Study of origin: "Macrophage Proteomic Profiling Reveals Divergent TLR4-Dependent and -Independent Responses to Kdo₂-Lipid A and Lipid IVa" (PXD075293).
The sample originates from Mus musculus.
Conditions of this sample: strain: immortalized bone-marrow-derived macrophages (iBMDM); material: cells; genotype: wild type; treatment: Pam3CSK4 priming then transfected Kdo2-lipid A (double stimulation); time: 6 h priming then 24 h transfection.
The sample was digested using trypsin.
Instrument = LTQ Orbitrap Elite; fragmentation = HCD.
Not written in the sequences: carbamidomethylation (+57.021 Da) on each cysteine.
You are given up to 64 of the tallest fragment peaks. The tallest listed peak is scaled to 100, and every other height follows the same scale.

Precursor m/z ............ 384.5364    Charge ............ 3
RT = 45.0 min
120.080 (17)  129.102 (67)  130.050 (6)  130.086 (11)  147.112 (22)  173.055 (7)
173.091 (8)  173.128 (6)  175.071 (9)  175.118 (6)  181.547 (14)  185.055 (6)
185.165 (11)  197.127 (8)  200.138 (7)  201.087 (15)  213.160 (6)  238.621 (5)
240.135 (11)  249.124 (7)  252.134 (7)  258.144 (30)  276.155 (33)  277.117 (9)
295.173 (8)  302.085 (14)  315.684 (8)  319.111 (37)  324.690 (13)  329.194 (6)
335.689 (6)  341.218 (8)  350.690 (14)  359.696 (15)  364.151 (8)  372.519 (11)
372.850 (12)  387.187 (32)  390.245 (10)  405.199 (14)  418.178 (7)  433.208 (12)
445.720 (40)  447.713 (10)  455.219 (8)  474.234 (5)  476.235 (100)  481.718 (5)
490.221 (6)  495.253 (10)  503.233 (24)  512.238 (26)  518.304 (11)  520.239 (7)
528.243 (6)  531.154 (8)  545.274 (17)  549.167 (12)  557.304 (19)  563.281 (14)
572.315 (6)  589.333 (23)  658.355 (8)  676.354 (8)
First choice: AKFESLAEEK, 99%
Mods: none; Formula: C51H82N12O18; Error: +0.3 ppm; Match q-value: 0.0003; Protein: Hematopoietic lineage cell-specific protein (Hcls1, P49710); Position in protein: 240-249; Order taken from the database: A1-K2, F3-S5
Labelled peaks: y1 (147.112); y2 (276.155); y3 (405.199); y4 (476.235); y4^2+ (238.621); b2 (200.138); b5 (563.281); y1-18 (129.102); y1-17 (130.086); y2-18 (258.144); y3-18 (387.187); b3-18 (329.194); b5-18 (545.274); b6-18 (658.355); internal-FES (364.151); imm(F) (120.080)